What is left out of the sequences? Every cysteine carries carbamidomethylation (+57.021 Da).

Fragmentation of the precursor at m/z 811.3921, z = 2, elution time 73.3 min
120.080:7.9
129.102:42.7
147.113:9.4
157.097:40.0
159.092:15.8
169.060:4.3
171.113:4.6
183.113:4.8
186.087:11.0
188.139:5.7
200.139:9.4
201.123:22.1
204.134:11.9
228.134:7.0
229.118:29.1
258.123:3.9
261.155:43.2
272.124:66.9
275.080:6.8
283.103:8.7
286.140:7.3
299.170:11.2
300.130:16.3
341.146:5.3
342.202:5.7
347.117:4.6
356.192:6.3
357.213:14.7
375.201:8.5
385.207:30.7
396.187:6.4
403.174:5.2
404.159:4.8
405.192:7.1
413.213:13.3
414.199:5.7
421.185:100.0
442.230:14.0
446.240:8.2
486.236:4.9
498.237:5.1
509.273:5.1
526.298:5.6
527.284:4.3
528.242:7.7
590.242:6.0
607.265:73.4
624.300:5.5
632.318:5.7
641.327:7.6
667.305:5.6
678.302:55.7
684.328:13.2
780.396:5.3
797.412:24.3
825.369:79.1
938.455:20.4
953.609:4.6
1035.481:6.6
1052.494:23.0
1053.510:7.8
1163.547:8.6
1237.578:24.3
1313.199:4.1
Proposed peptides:
#1 (carb)-LDLGQNIFAWCGGK (confidence 0.99)
Mods: carbamylation on the N-terminus
Intensity explained: 88%
Cleavages seen: 13 of 13
Source protein: Macrophage-capping protein (CAPG, P40121)
Peaks accounted for: [(147.11, "y1"), (204.13, "y2"), (261.16, "y3"), (421.19, "y4"), (607.27, "y5"), (678.30, "y6"), (825.37, "y7"), (938.46, "y8"), (1052.49, "y9"), (1237.58, "y11"), (157.10, "b1"), (272.12, "b2"), (385.21, "b3"), (442.23, "b4"), (684.33, "b6"), (797.41, "b7"), (403.17, "y4-H2O"), (404.16, "y4-NH3"), (590.24, "y5-NH3"), (667.31, "b6-NH3"), (129.10, "a1"), (357.21, "a3"), (171.11, "internal LG"), (186.09, "internal GQ"), (200.14, "internal NI-CO"), (201.12, "internal DL-CO"), (228.13, "internal NI"), (229.12, "internal DL"), (258.12, "internal AW"), (275.08, "internal CGG"), (286.14, "internal DLG"), (299.17, "internal LGQ"), (300.13, "internal GQN"), (347.12, "internal WC"), (356.19, "internal QNI"), (375.20, "internal NIF"), (405.19, "internal FAW"), (413.21, "internal LGQN"), (414.20, "internal DLGQ"), (446.24, "internal NIFA"), (120.08, "immonium F"), (159.09, "immonium W")]

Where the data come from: Sample source (organism): Homo sapiens. Conditions of this sample: clinical group: histologically normal; time: adult; material: monocytes; extract: basic reversed-phase peptide fractionation; method: basic reversed-phase fractionation, LTQ Orbitrap Elite; fraction: 05. Fragment ions were generated by HCD.